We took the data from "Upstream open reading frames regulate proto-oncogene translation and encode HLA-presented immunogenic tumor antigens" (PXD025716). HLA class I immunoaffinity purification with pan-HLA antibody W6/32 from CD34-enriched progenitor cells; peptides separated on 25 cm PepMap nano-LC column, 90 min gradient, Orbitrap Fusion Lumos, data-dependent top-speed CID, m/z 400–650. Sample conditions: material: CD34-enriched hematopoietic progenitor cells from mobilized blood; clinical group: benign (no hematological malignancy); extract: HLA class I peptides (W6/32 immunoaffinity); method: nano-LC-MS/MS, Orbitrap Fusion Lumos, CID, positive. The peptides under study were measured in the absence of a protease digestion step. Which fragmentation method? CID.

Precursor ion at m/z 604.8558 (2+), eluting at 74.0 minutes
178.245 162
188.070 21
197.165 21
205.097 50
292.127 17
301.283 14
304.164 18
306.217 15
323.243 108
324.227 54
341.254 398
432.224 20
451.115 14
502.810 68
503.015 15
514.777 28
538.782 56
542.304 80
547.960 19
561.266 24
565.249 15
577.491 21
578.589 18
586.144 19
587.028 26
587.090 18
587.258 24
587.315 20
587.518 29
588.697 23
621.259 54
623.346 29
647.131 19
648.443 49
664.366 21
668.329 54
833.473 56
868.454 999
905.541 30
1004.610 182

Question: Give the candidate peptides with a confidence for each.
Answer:
- KVLPPLEQVW	99%

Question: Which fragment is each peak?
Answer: y(1) 205.097; y(2) 304.164; b(3)-18 323.243; b(3)-17 324.227; b(3) 341.254; y(3) 432.224; b(9)^2 502.810; y(4) 561.266; b(6) 648.443; int(PPLEQV) 664.366; y(7) 868.454; b(8) 905.541; b(9) 1004.610

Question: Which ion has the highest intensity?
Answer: For m/z 868.454, the assignment is y(7): the last 7 residues (PPLEQVW), charge 1+.

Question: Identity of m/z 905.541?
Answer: For m/z 905.541, the assignment is b(8): the first 8 residues (KVLPPLEQ), charge 1+.

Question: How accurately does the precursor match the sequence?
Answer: The error is +0.5 ppm relative to the theoretical m/z of 604.8555.

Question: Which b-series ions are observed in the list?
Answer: b3, b6, b8 and b9.